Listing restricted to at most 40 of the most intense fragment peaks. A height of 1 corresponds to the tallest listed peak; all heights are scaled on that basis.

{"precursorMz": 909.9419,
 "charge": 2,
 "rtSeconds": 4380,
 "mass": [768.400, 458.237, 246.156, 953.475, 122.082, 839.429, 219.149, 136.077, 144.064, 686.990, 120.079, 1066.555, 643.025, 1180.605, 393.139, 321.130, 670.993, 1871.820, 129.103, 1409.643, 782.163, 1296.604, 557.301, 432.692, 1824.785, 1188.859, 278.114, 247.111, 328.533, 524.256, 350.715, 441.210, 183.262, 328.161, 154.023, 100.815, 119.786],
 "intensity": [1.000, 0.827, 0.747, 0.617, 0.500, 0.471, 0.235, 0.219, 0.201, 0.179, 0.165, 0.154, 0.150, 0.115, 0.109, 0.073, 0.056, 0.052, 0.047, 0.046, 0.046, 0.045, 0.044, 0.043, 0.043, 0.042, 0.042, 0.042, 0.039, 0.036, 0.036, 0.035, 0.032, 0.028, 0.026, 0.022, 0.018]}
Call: VFYNDNLNAPNVPDAR
Match probability: 99%
PTMs: none | Formula: C80H119N23O26 | Calculated monoisotopic mass: 1817.8697 Da | Error: -0.2 ppm | Explained intensity: 73% | Bond coverage: 9 of 15 | Measured neutral mass: 1817.869 Da | Residues the ladder does not order: V1-N4, P10-N11, P13-D14, A15-R16
Fragment annotation: immonium F 120.079; immonium Y 136.077; a2 219.149; y2 246.156; int YN 278.114; int YND 393.139; y4-NH3 441.210; y4 458.237; b4 524.256; y5 557.301; y7 768.400; y8 839.429; y9 953.475; y10 1066.555; y11 1180.605

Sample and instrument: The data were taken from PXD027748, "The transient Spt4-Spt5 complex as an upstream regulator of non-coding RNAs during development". The sample is from Paramecium tetraurelia. Conditions of this sample: material: whole-cell extract; time: beginning of sexual cycle (meiosis); medium: WGP medium, then starved; extract: anti-FLAG immunoprecipitate. Proteolysis was carried out with trypsin. Instrument of acquisition: Q Exactive.